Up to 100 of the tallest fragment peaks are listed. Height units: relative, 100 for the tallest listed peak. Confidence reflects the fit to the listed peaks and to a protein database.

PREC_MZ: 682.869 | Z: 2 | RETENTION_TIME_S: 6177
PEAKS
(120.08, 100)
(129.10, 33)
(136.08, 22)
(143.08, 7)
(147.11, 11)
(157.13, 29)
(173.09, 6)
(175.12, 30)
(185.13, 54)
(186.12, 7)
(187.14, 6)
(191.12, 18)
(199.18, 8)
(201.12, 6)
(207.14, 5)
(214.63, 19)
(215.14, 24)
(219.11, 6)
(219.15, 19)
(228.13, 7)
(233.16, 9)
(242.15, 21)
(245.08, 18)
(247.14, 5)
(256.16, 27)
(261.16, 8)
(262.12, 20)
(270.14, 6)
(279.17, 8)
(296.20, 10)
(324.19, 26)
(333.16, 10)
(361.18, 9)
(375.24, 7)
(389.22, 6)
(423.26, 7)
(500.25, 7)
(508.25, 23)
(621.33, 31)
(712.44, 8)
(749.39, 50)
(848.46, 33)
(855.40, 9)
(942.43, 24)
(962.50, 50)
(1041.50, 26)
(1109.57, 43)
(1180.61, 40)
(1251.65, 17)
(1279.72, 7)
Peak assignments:
  175.12 y1
  361.18 y3
  508.25 y4
  621.33 y5
  749.39 y6
  848.46 y7
  962.50 y8
  1109.57 y9
  1180.61 y10
  1251.65 y11
  185.13 b2
  256.16 b3
  500.25 b5-NH3
  157.13 a2
  143.08 int(AA)
  191.12 int(AF-CO)
  219.11 int(AF)
  228.13 int(VQ)
  233.16 int(IF-CO)
  242.15 int(QI)
  261.16 int(IF)
  262.12 int(FN)
  333.16 int(AFN)
  389.22 int(QIF)
  120.08 immonium F
Proposed sequence: IAAFNVQIFGER [high, 99%]
Modifications: none
Formula: C63H97N17O17
Theoretical neutral mass: 1363.7248 Da
Bond coverage: 10 of 11
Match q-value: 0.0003
Source protein: Deoxyribonuclease gamma (DNASE1L3, A0A2B4STH0)
Protein's organism: Stylophora pistillata

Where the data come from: Protease: trypsin. Recorded on Q Exactive HF.